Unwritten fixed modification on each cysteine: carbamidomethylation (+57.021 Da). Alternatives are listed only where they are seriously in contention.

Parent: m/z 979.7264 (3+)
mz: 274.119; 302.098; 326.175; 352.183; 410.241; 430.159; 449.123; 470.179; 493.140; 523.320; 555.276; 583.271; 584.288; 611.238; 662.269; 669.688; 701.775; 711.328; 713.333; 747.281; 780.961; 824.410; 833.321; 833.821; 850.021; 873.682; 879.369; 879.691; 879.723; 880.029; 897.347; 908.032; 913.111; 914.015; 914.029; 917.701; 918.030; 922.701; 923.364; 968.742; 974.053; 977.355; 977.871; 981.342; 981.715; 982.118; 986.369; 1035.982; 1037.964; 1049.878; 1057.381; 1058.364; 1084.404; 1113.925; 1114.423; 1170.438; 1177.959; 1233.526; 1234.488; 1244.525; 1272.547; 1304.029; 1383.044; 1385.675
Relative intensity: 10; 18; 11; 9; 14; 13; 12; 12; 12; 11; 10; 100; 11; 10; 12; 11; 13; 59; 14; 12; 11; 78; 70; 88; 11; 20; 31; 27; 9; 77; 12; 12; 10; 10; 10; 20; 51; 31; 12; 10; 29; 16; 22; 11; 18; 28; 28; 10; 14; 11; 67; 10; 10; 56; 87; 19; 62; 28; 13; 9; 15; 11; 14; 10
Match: GEDPALQICCQPSCTPHPVCCHCPG
Probability correct: 0.90
Could also be: nothing close
Monoisotopic mass: 2936.1591 Da | Share of listed intensity explained: 61% | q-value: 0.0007 | Taxon: Mus musculus | Precursor neutral mass: 2936.157 Da | Order not fixed by the main ion series: G1-E2, P4-L6, P12-H17, P18-C21, H22-C23, P24-G25
Peak identities: 470.179 (y(4)), 986.369 (y(8)), 833.321 (y(14)²⁺), 897.347 (y(15)²⁺), 977.355 (y(16)²⁺), 1057.381 (y(17)²⁺), 1113.925 (y(18)²⁺), 1177.959 (y(19)²⁺), 917.701 (y(23)³⁺), 302.098 (b(3)), 583.271 (b(6)), 711.328 (b(7)), 824.410 (b(8)), 1272.547 (b(11)), 1234.488 (b(21)²⁺), 1383.044 (b(23)²⁺), 555.276 (a(6)), 974.053 (p-NH3³⁺), 274.119 (int. IC), 410.241 (int. PALQ), 449.123 (int. CCQ), 523.320 (int. PALQI), 833.821 (y(14)²⁺ M+1), 918.030 (y(23)³⁺ M+1), 1114.423 (y(18)²⁺ M+1)

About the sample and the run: The specimen is from Mus musculus. The proteins had been digested by trypsin. The mass spectrometer used for acquisition was timsTOF Pro 2.